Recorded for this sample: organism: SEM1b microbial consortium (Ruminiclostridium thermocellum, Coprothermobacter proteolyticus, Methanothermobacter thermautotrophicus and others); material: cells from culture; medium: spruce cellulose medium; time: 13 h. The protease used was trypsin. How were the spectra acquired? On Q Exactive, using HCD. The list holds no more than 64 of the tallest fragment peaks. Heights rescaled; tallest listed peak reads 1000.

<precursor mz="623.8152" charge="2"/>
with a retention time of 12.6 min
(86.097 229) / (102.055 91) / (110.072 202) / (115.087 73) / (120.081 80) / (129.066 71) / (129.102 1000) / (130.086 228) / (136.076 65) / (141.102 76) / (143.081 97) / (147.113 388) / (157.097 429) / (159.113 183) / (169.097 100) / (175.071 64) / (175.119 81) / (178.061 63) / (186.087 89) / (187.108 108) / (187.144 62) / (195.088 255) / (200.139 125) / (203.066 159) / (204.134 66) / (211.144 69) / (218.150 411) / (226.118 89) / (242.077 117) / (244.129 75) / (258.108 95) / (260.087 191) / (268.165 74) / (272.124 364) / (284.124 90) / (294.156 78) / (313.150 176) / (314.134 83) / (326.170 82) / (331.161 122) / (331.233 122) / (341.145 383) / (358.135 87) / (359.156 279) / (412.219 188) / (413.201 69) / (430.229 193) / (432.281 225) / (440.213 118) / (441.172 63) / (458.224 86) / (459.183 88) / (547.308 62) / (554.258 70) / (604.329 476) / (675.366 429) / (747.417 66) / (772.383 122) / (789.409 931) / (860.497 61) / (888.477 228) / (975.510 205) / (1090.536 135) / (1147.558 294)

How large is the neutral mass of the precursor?
From (m/z − 1.00728) × 2 we get 1245.616 Da.

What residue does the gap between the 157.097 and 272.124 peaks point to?
Measured gap 115.027 versus residue mass 115.027: a match to aspartate (D).

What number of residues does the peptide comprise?
Length: 13 residues.

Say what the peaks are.
86.097,imm L/I
129.066,internal AG
129.102,a2
130.086,y1-NH3
147.113,y1
157.097,b2
159.113,internal SV-CO
169.097,internal SV-H2O
175.071,internal DS-CO
186.087,internal NA
187.108,internal SV
200.139,y2-H2O
203.066,internal DS
218.150,y2
242.077,internal GDS-H2O
244.129,a3
260.087,internal GDS
272.124,b3
294.156,y6-NH3^2
331.161,a4
331.233,y3
341.145,b4-H2O
358.135,internal NAGD
359.156,b4
430.229,a5
432.281,y4
440.213,b5-H2O
458.224,b5
547.308,y5
554.258,b6-H2O
604.329,y6
675.366,y7
772.383,y8-NH3
789.409,y8
888.477,y9
975.510,y10
1090.536,y11
1147.558,y12

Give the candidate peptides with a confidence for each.
VGDSVNAGDTIAK, fairly confident, 90%

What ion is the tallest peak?
At m/z 129.102 the ion is a2, which denotes the first 2 residues (VG), charge 1+, minus CO.

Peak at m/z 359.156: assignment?
m/z 359.156 corresponds to b4, i.e. the first 4 residues (VGDS), charge 1+.

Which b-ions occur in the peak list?
b2, b3, b4 and b5.

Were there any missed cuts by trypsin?
No missed sites.